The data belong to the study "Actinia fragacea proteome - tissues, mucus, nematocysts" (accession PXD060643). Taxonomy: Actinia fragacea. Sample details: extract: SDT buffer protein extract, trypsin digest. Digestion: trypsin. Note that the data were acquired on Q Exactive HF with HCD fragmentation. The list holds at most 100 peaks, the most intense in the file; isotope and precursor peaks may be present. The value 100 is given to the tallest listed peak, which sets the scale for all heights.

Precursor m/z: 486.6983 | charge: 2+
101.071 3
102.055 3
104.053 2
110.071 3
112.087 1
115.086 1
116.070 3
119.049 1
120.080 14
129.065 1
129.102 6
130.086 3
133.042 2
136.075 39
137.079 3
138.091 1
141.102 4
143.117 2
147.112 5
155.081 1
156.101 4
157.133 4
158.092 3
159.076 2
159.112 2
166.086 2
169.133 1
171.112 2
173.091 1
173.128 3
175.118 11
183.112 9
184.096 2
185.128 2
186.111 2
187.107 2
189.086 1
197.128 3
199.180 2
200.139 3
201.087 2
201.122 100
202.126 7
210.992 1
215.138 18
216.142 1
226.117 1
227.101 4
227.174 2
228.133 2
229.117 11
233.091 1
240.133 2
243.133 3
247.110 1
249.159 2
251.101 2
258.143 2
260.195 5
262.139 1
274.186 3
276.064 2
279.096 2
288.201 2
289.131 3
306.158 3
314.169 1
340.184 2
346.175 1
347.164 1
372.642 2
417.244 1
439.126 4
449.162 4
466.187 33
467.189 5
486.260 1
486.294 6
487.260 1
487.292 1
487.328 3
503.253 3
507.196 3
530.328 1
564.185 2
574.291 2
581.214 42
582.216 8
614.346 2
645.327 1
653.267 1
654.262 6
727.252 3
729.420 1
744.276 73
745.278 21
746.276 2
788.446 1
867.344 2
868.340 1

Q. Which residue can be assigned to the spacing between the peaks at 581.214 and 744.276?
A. Here the gap is 163.062, a match for tyrosine (Y) with its residue mass of 163.063.

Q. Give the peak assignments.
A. 175.118 y1, 306.158 y2, 466.187 y3, 581.214 y4, 744.276 y5, 372.642 y5^2+, 229.117 b2, 158.092 y1-NH3, 289.131 y2-NH3, 449.162 y3-NH3, 564.185 y4-NH3, 727.252 y5-NH3, 201.122 a2, 251.101 internal YD-CO, 276.064 internal DC[Carbamidomethyl], 279.096 internal YD, 439.126 internal YDC[Carbamidomethyl], 104.053 immonium M, 112.087 immonium R-NH3, 133.042 immonium C(cam), 136.075 immonium Y, 137.079 immonium Y M+1, 202.126 a2 M+1, 467.189 y3 M+1, 582.216 y4 M+1, 745.278 y5 M+1, 746.276 y5 M+2

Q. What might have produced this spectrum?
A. DLYDC[Carbamidomethyl]MR
How sure: very strong

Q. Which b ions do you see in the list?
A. b2.